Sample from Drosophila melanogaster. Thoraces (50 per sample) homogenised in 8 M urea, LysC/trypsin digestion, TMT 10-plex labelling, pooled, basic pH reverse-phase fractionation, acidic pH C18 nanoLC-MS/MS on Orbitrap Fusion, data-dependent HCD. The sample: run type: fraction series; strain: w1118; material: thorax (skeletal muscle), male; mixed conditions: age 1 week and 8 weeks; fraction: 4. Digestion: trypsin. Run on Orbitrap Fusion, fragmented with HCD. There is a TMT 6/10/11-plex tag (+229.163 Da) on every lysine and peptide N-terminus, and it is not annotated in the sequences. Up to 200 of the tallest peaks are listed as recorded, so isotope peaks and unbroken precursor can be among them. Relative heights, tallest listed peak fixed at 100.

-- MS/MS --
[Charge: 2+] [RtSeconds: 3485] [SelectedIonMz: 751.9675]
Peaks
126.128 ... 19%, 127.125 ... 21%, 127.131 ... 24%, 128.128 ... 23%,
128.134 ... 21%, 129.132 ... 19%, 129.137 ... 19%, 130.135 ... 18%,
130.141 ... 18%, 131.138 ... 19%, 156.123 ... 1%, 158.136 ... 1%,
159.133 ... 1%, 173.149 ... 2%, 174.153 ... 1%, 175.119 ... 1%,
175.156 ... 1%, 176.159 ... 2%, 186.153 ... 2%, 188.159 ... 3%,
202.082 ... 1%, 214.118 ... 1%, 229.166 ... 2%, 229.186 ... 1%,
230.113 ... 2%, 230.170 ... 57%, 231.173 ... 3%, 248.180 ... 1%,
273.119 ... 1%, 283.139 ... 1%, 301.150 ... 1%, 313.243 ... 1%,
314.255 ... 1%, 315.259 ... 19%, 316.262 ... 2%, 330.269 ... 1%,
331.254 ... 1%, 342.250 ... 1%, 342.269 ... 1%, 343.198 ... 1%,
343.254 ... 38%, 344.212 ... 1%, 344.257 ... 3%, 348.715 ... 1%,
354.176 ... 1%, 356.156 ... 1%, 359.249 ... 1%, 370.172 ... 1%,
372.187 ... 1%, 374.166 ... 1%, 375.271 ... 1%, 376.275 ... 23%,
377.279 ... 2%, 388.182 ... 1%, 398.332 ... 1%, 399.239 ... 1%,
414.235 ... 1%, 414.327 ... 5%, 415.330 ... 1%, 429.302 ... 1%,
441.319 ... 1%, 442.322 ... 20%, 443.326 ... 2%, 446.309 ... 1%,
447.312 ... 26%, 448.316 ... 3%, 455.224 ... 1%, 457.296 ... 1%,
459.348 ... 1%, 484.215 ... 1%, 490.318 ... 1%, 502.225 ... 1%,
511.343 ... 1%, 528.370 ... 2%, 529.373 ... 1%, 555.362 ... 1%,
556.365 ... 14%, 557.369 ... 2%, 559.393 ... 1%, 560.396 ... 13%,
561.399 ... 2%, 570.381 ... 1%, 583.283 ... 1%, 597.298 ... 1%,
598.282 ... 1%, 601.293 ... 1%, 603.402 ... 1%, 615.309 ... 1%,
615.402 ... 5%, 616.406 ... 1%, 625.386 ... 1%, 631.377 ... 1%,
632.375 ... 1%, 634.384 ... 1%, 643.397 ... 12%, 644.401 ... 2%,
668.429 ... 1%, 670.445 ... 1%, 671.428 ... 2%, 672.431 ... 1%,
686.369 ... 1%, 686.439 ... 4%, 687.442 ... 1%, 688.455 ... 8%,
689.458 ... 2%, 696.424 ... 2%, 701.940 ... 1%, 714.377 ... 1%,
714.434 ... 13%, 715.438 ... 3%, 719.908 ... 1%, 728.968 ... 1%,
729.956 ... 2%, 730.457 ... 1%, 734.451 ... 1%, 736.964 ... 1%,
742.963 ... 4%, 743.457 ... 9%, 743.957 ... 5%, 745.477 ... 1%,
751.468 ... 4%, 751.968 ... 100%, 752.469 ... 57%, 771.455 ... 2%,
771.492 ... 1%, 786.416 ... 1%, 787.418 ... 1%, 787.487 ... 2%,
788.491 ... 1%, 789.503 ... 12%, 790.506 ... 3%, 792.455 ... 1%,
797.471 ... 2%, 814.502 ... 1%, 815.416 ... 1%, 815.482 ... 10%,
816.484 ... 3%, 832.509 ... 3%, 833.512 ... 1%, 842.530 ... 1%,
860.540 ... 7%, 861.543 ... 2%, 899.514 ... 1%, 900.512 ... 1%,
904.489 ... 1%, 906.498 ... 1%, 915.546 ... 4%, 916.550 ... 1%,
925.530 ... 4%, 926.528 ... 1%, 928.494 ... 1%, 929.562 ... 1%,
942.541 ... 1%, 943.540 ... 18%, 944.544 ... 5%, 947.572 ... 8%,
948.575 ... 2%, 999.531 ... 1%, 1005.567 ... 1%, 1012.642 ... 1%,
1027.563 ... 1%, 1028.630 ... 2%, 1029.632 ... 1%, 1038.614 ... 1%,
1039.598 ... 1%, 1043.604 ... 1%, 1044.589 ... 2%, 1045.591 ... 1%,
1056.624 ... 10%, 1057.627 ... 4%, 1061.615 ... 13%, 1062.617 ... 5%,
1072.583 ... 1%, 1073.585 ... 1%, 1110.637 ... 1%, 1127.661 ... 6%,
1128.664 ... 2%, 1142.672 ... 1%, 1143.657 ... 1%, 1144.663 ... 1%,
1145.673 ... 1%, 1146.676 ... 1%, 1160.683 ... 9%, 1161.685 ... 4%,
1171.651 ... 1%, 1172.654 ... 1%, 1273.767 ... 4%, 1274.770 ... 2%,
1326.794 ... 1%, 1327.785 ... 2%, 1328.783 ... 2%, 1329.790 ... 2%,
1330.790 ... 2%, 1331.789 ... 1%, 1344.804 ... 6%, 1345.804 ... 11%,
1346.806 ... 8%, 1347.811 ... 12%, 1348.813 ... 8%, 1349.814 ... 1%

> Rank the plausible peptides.
LVNSATQIAK
Confidence: high

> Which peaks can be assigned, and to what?
751.968: precursor++, 230.170: tag ion, 752.469: precursor++ 13C, 343.254: b1, 447.312: y2, 127.131: reporter ion, 376.275: y1, 128.128: reporter ion, 127.125: reporter ion, 128.134: reporter ion, 442.322: b2, 126.128: reporter ion, 315.259: a1, 129.137: reporter ion, 129.132: reporter ion, 131.138: reporter ion, 130.135: reporter ion, 943.540: b7, 130.141: reporter ion, 556.365: b3, 560.396: y3, 714.434: b5, 1061.615: y8, 789.503: y5, 643.397: b4, 1056.624: b8, 815.482: b6, 1160.683: y9, 743.457: precursor-NH3++, 688.455: y4, 947.572: y7, 860.540: y6, 1127.661: b9, 414.327: a2, 944.544: b7 13C, 615.402: a4, 1062.617: y8 13C, 743.957: precursor-NH3++ 13C, 686.439: a5, 925.530: b7-H2O, 742.963: precursor-H2O++, 915.546: a7, 1057.627: b8 13C, 1161.685: y9 13C, 344.257: b1 13C, 790.506: y5 13C, 448.316: y2 13C, 715.438: b5 13C, 231.173: tag ion 13C, 816.484: b6 13C, 671.428: y4-NH3, 948.575: y7 13C, 797.471: b6-H2O, 443.326: b2 13C, 1128.664: b9 13C, 644.401: b4 13C, 528.370: a3, 557.369: b3 13C, 561.399: y3 13C, 861.543: y6 13C, 787.487: a6, 377.279: y1 13C, 696.424: b5-H2O, 689.458: y4 13C, 1028.630: a8, 230.113: internal-TQ, 1044.589: y8-NH3, 316.262: a1 13C, 926.528: b7-H2O 13C, 625.386: b4-H2O, 916.550: a7 13C, 301.150: internal-VNS, 771.492: y5-H2O, 670.445: y4-H2O, 687.442: a5 13C, 374.166: internal-NSAT, 202.082: internal-NS, 283.139: internal-VNS-H2O, 1043.604: y8-H2O, 273.119: internal-NSA, 1143.657: y9-NH3, 415.330: a2 13C, 1039.598: b8-NH3, 214.118: internal-VN, 616.406: a4 13C, 788.491: a6 13C, 1045.591: y8-NH3 13C, 343.198: internal-TQI, 1029.632: a8 13C, 1142.672: y9-H2O, 929.562: y7-H2O, 359.249: y1-NH3, 1038.614: b8-H2O, 388.182: internal-SATQ, 1110.637: b9-NH3, 672.431: y4-NH3 13C, 414.235: internal-ATQI, 842.530: y6-H2O, 429.302: y2-H2O, 372.187: internal-VNSA, 529.373: a3 13C, 1144.663: y9-NH3 13C

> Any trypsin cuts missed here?
Count: 0.

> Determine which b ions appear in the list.
b1, b2, b3, b4, b5, b6, b7, b8 and b9.

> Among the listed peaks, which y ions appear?
y1, y2, y3, y4, y5, y6, y7, y8 and y9.

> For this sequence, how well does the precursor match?
The expected m/z is 751.9690, making the error -1.9 ppm.